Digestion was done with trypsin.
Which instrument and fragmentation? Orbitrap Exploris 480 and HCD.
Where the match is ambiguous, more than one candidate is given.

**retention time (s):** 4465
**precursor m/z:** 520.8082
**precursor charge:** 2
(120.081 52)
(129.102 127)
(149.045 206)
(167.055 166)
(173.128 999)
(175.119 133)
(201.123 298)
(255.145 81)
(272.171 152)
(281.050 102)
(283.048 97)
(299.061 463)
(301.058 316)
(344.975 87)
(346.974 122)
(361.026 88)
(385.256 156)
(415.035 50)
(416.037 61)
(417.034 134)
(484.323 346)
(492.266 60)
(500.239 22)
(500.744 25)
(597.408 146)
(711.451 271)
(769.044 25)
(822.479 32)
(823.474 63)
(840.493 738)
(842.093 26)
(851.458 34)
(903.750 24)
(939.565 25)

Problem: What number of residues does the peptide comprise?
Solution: Number of residues: 9.

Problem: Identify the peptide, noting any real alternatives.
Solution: TVENIVLPR (99%)

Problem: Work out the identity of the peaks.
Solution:
175.119 y1
272.171 y2
385.256 y3
484.323 y4
597.408 y5
711.451 y6
840.493 y7
939.565 y8
201.123 b2
255.145 y2-NH3
822.479 y7-H2O
823.474 y7-NH3
173.128 a2